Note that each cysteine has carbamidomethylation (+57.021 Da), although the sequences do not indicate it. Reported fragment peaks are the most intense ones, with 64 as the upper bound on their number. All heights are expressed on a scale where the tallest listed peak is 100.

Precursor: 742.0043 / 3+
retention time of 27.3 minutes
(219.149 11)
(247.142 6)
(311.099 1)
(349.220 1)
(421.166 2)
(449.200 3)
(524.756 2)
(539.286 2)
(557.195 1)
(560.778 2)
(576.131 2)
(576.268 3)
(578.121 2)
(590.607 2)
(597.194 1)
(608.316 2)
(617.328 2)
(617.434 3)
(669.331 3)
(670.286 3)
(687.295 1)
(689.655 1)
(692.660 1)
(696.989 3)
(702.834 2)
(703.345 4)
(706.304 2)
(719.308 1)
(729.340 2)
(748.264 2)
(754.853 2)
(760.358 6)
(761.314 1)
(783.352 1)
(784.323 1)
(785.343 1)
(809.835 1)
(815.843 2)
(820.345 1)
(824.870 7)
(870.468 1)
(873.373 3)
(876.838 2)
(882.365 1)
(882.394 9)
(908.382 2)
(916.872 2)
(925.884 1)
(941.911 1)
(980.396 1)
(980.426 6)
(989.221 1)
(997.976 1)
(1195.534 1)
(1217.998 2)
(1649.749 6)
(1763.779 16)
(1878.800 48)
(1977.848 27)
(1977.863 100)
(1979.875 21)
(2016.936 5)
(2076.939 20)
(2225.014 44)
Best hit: FVVDDEN(deam)GDLAHKDESFASK
Chance of being right: 0.95
Calculated mass: 2222.9968 Da; Mass error: -2.6 ppm; Explained intensity: 59%; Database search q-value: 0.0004; Measured neutral mass: 2222.991 Da; Residues whose order the peaks leave open: G8-A11, H12-K13, D14-E15, S16-K20
Marked peaks:
  539.286 y5
  783.352 y7
  524.756 y9^2+
  702.834 y13^2+
  760.358 y14^2+
  824.870 y15^2+
  1763.779 y16
  882.394 y16^2+
  1878.800 y17
  1977.863 y18
  2076.939 y19
  247.142 b2
  576.268 b5
  820.345 b7
  608.316 y11-17^2+
  873.373 y16-18^2+
  980.426 y18-18^2+
  687.295 b6-18
  219.149 a2

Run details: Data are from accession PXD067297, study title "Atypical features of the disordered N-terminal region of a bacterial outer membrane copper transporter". Derived from Caulobacter vibrioides NA1000. Conditions of this sample: strain: NA1000; medium: PYE. Cleavage enzyme: trypsin. Tandem mass spectra were obtained on timsTOF Pro.